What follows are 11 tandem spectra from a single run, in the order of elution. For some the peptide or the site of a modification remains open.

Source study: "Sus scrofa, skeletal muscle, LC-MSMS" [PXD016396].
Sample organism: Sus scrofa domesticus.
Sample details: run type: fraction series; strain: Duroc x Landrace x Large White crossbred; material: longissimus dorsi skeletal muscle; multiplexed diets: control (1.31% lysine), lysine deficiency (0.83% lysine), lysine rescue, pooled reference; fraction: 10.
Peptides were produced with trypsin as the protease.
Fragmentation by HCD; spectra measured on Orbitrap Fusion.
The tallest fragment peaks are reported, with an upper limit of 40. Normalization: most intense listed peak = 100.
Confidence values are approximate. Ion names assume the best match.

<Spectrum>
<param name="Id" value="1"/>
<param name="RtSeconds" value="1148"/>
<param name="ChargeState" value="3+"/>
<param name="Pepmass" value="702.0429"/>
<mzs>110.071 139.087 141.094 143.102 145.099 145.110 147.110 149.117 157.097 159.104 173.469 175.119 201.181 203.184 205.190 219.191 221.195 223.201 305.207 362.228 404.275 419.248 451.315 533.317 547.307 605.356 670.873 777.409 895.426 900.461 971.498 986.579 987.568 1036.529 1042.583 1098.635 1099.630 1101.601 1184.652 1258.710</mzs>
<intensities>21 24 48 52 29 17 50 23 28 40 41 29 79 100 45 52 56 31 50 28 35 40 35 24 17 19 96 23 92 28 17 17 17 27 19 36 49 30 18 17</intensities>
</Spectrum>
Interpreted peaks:
- 175.12: y1+
- 419.25: b1+
- 547.31: b2+
- 605.36: b5++
- 777.41: b4+
- 895.43: y8+
Best match: [+304.2054]-NQTEK[+304.2054]PSTGTYNR, strong

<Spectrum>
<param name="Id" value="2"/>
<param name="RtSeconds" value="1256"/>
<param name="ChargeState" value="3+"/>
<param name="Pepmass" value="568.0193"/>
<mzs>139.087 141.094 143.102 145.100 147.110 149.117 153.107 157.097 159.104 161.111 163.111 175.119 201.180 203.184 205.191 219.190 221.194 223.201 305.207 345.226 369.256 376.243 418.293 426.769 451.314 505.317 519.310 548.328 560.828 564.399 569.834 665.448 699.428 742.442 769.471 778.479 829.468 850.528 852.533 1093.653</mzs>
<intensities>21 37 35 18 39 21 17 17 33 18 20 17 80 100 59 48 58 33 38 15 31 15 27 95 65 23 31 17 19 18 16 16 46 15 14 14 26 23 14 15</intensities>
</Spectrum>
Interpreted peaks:
- 369.26: b1++
- 426.77: b2++
- 451.31: y1+
- 519.31: b4++
- 560.83: b5-H2O++
- 564.40: y2+
- 569.83: b5++
- 665.45: y3+
- 850.53: y5+
- 852.53: b2+
Best match: [+304.2054]-K[+304.2054]DGQTLK[+304.2054], very strong

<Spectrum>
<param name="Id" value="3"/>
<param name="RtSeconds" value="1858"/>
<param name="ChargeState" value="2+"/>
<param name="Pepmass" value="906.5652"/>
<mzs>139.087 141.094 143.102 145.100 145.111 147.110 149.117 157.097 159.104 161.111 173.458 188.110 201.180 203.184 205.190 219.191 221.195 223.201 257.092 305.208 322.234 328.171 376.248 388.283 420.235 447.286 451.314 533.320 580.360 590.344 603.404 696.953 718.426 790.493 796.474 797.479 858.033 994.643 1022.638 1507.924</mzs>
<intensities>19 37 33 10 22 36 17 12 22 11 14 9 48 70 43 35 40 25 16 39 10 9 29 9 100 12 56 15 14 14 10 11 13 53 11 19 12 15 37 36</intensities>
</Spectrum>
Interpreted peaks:
- 420.24: b1+
- 451.31: y1+
- 533.32: b2+
- 580.36: y2+
- 590.34: b3+
- 696.95: y7++
- 790.49: y4+
- 994.64: a4+
- 1022.64: b4+
Best match: [+304.2054]-DIGK[+304.2054]PIEK[+304.2054], very strong

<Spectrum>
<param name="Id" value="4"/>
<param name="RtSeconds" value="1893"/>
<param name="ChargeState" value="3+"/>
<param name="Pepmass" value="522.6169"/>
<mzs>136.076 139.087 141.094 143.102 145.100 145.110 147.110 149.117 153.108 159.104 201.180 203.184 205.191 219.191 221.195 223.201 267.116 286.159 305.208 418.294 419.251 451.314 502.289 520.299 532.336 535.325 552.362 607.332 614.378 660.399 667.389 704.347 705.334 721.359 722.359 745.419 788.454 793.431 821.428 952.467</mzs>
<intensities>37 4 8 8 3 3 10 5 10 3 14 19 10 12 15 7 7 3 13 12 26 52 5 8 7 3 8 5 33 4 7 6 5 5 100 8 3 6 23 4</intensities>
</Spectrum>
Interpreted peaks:
- 136.08: imm Y
- 419.25: b1+
- 451.31: y1+
- 502.29: b2-H2O+
- 520.30: b2+
- 607.33: b3+
- 614.38: y2+
- 704.35: b4-H2O+
- 705.33: b4-NH3+
- 722.36: b4+
- 745.42: y3+
- 793.43: a5+
- 821.43: b5+
- 952.47: b6+
Best match: [+304.2054]-NTSDVMYK[+304.2054], very strong

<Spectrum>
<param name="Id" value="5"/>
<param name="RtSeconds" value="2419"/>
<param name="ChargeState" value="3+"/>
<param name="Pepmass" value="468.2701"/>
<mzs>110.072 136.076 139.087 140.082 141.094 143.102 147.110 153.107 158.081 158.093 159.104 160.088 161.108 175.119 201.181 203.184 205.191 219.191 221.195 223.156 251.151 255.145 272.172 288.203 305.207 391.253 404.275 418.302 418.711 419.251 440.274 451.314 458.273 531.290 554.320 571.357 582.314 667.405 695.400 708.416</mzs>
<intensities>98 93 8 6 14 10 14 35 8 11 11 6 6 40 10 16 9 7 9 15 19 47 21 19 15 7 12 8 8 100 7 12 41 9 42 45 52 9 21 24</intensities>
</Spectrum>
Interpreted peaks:
- 110.07: imm H
- 136.08: imm Y
- 158.09: y1-NH3+
- 175.12: y1+
- 223.16: int. LH-CO
- 251.15: int. LH
- 255.15: y2-NH3+
- 272.17: y2+
- 458.27: y4+
- 554.32: a2+
- 571.36: y5+
- 582.31: b2+
- 667.41: a3+
- 695.40: b3+
- 708.42: y6+
Best match: [+304.2054]-NYLHLSVPR, very strong

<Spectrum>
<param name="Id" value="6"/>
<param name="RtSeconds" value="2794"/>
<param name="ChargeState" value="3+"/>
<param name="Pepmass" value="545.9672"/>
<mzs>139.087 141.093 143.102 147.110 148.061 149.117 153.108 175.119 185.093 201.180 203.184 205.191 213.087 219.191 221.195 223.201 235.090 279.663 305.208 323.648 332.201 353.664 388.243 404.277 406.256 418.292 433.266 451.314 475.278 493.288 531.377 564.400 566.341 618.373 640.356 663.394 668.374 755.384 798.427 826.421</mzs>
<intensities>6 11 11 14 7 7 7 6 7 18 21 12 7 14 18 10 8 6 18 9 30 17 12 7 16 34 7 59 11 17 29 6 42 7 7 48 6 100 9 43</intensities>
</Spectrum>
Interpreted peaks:
- 185.09: int. PD-CO
- 213.09: int. PD
- 332.20: y3++
- 406.26: b1+
- 451.31: y1+
- 475.28: b2-H2O+
- 493.29: b2+
- 566.34: y2+
- 640.36: b3+
- 663.39: y3+
- 755.38: b4+
- 798.43: a5+
- 826.42: b5+
Best match: [+304.2054]-TSFDAFPDK[+304.2054], very strong

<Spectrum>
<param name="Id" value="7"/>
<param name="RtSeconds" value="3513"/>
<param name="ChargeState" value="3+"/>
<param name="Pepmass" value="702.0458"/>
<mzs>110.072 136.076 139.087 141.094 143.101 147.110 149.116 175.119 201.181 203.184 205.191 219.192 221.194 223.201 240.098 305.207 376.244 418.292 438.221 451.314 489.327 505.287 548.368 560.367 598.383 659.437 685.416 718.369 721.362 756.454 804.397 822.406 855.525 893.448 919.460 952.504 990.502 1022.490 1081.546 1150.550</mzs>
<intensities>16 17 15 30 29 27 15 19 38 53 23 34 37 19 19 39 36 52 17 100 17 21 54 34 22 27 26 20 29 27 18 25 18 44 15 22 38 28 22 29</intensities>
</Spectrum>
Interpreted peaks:
- 418.29: b1+
- 451.31: y1+
- 548.37: y2+
- 952.50: b6+
- 1081.55: b7+
Best match: [+304.2054]-LNTFGDEVFNDPK[+304.2054], strong

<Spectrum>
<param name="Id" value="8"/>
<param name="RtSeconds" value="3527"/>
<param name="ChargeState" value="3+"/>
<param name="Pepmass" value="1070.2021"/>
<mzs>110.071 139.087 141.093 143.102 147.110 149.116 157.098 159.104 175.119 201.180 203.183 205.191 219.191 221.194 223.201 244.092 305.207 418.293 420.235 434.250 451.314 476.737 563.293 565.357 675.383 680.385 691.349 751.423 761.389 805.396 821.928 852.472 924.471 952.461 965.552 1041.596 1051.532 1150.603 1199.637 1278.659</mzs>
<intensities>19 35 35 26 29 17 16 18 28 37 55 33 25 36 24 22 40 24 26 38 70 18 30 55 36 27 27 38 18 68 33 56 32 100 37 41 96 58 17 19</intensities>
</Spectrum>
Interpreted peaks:
- 244.09: int. NE
- 434.25: b1+
- 451.31: y1+
- 563.29: b2+
- 565.36: y2+
- 680.39: y3+
- 691.35: b3+
- 751.42: y4+
- 805.40: b4+
- 852.47: y5+
- 924.47: a5+
- 952.46: b5+
- 965.55: y6+
- 1051.53: b6+
- 1150.60: b7+
- 1199.64: y8+
- 1278.66: b8+
Best match: [+304.2054]-EEQNFVVQNEINNM[+15.9949]SFLTADNK[+304.2054], very strong

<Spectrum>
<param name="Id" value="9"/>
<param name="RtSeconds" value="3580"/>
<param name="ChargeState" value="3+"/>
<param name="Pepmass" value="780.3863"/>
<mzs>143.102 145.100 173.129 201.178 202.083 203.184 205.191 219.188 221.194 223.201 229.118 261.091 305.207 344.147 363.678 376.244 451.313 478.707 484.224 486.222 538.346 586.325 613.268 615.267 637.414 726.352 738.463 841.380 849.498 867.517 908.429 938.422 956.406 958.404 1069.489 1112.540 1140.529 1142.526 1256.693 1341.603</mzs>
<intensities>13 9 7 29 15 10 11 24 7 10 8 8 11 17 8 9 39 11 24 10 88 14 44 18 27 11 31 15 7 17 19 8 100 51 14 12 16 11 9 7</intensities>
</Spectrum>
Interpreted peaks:
- 451.31: y1+
- 538.35: y2+
- 637.41: y3+
- 738.46: y4+
- 849.50: y5-H2O+
- 867.52: y5+
- 1069.49: b6+
- 1140.53: b7+
- 1341.60: b9+
Best match: [+304.2054]-M[+15.9949]EIEDMASNMETVSK[+304.2054], moderate; or [+304.2054]-MEIEDM[+15.9949]ASNMETVSK[+304.2054], very weak

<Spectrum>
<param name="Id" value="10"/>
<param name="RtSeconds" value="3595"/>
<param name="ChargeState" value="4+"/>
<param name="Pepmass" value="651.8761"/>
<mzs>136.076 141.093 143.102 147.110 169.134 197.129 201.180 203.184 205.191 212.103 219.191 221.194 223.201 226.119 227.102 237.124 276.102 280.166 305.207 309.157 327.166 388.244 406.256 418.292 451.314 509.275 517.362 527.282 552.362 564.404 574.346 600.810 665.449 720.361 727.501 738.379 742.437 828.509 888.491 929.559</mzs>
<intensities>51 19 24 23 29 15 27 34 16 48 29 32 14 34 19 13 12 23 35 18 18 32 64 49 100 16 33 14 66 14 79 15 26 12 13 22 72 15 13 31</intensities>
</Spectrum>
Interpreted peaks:
- 136.08: imm Y
- 169.13: int. PV-CO
- 197.13: int. PV
- 212.10: int. PN
- 226.12: int. PQ
- 309.16: int. PNP
- 327.17: int. PQT
- 406.26: b1+
- 451.31: y1+
- 527.28: int. PQTSL
- 552.36: y2+
- 574.35: b3+
- 665.45: y3+
- 742.44: b5+
- 828.51: y4+
- 929.56: y5+
Best match: [+304.2054]-TPAPAPQTSLPNPVTYLTK[+304.2054], strong

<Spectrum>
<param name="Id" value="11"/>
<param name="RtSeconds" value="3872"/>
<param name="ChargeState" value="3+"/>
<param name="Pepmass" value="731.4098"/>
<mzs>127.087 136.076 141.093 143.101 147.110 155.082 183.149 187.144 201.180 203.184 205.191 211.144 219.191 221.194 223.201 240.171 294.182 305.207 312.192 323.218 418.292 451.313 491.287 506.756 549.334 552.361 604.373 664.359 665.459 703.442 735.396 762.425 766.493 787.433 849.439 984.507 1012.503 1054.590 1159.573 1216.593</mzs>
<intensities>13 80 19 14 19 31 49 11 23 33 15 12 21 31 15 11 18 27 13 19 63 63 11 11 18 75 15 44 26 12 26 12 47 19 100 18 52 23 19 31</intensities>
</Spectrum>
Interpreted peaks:
- 127.09: int. GP-CO
- 136.08: imm Y
- 155.08: int. GP
- 183.15: int. PI-CO
- 211.14: int. PI
- 294.18: int. PIT-H2O
- 312.19: int. PIT
- 418.29: b1+
- 451.31: y1+
- 549.33: b2+
- 552.36: y2+
- 664.36: b3+
- 735.40: b4+
- 766.49: y4+
- 849.44: b5+
- 984.51: a6+
- 1012.50: b6+
- 1159.57: b7+
- 1216.59: b8+
Best match: [+304.2054]-IMDANYFGPITLTK[+304.2054], very strong